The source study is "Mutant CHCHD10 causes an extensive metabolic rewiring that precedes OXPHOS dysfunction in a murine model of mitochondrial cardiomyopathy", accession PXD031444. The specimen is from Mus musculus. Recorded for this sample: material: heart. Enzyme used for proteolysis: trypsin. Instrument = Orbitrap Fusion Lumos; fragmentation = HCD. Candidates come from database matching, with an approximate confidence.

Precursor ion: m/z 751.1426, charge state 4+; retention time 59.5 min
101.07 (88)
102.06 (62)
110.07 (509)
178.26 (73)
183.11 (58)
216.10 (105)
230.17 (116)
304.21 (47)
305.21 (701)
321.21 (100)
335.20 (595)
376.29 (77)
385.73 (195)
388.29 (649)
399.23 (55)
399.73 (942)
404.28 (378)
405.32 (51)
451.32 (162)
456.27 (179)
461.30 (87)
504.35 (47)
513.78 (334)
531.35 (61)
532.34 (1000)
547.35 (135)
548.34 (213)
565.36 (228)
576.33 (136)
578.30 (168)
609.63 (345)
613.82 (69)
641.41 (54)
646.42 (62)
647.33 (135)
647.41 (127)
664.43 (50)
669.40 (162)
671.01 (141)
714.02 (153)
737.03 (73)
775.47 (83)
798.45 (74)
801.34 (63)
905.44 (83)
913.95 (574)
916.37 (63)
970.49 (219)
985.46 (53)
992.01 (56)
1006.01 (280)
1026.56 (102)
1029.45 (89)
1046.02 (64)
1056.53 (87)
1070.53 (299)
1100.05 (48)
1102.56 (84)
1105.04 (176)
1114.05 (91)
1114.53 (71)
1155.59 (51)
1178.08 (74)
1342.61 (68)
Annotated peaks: y1 +K(tmtpro) (451.32), y2 +N (565.36), y3 +V (664.43), y4 +Q(-nh3) (775.47), y16(2+) (1046.02), y17(2+) +L (1102.56), b1 +(tmtpro)-V (404.28), b2 +Q (532.34), b3 +H (669.40), b3(2+) (335.20), b4 +E (798.45), b4(2+) (399.73), b5(2+) +L (456.27), b6 +D (1026.56), b6(2+) (513.78), b7 +E (1155.59), b7(2+) (578.30), b8(2+) +A (613.82), b13(2+) (913.95), b13(3+) (609.63), b14(2+) +I (970.49), b14(3+) (647.33), b15(2+) +A (1006.01), b15(3+) (671.01), b16(2+) +E (1070.53), b16(3+) (714.02), b17(2+) +S (1114.05), y2-H2O (547.35), y2-NH3 (548.34), y3-H2O (646.42), y3-NH3 (647.41), b13-NH3(2+) (905.44), b17-H2O(2+) (1105.04), a1 (376.29), a2 (504.35), a3 (641.41), immonium Q (101.07), immonium E (102.06), immonium H (110.07), tag ion (305.21)
Putative peptide: (tmtpro)-VQHELDEAEERADIAESQ(-nh3)VNK(tmtpro)
ID confidence: weak, 50%
Alternatives: (tmtpro)-VQHELDEAEERADIAESQVN(-nh3)K(tmtpro), very weak, 20%; anything else, very weak, 30%
Positional isomers that this scan does not fully resolve.
Precursor neutral mass: 3000.541 Da